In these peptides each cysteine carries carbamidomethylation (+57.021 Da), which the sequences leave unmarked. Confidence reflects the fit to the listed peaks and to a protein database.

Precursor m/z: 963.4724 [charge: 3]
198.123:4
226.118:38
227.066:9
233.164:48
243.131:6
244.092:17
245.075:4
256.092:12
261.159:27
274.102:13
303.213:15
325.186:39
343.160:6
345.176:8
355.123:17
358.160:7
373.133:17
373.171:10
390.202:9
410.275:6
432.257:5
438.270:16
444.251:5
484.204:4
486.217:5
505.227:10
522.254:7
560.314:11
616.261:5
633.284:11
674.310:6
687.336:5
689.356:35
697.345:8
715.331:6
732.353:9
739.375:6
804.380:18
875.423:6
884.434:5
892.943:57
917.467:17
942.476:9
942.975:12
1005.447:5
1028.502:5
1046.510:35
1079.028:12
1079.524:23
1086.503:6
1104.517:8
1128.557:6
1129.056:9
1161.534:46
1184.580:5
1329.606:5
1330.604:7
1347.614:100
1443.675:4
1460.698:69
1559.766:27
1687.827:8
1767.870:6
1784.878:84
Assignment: FLEDQVGTDVPQVIWDELDEQEKR
Match confidence: high
Mods: none
Monoisotopic mass: 2887.3876 Da
Source protein: phosphoenolpyruvate carboxykinase (GTP) (MEDL_62370, A0A8S3UYT5)
Order not shown by the fragments: F1-L2, G7-D9, K23-R24
Ions assigned: y_2 (303.21), y_3 (432.26), y_4 (560.31), y_5 (689.36), y_6 (804.38), y_7 (917.47), y_8 (1046.51), y_9 (1161.53), y_10 (1347.61), y_10++ (674.31), y_11 (1460.70), y_12 (1559.77), y_13 (1687.83), y_14 (1784.88), y_14++ (892.94), y_15++ (942.48), y_18++ (1079.03), y_19++ (1128.56), b_2 (261.16), b_3 (390.20), b_4 (505.23), b_5 (633.28), b_6 (732.35), b_9 (1005.45), b_10 (1104.52), y_8-H2O (1028.50), y_11-NH3 (1443.68), y_14-NH3++ (884.43), b_5-NH3 (616.26), b_6-NH3 (715.33), b_10-H2O (1086.50), a_2 (233.16), internal PQ-CO (198.12), internal PQ (226.12), internal ED-H2O (227.07), internal LE (243.13), internal DQ (244.09), internal ED (245.08), internal GTD-H2O (256.09), internal GTD (274.10), internal VPQ (325.19), internal DQV (343.16), internal EDQ-H2O (355.12), internal LED (358.16), internal EDQ (373.13), internal VGTD (373.17), internal PQVI (438.27), internal LEDQ (486.22), internal PQVIWD (739.38), y_15++ M+1 (942.98), y_18++ M+1 (1079.52), y_19++ M+1 (1129.06)

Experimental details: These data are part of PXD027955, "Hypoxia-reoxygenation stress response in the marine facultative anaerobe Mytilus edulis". The sample comes from Mytilus edulis. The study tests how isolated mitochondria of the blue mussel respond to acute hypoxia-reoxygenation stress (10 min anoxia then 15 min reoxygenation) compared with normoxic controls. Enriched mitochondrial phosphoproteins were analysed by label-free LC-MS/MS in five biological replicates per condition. Experimental condition: material: digestive gland mitochondria; extract: phosphoprotein enrichment; treatment: normoxic control. enzyme=trypsin. Which instrument? Q Exactive.